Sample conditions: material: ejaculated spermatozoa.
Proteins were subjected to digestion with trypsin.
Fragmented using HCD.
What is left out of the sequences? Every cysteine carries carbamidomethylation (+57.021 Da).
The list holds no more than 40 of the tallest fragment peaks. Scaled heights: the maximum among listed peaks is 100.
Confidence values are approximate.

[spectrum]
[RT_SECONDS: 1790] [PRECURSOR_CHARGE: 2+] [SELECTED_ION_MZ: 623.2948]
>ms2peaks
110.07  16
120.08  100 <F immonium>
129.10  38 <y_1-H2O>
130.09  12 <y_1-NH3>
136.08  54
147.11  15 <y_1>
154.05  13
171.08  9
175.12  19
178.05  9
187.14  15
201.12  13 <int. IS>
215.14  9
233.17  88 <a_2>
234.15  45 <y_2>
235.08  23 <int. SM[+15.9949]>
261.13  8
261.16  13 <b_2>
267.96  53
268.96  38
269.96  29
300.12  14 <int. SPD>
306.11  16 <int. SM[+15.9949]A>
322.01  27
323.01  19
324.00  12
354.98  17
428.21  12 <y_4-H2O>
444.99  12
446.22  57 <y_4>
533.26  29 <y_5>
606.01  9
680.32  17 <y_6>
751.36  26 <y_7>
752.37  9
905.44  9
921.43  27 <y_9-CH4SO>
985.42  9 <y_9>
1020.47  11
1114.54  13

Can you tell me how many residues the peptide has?
11 residues in total.

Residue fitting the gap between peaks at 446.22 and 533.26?
The interval measures 87.04 and matches serine (S), residue mass 87.03.

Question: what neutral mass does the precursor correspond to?
The value is 1244.575 Da, the product of (m/z − 1.00728) and 2.

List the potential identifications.
FISM[+15.9949]AFSPDSK
Confidence: confident

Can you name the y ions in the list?
y1, y2, y4, y5, y6, y7 and y9.

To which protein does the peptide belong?
Cilia- and flagella-associated protein 57 (CFAP57, Q96MR6), residues 110 to 120.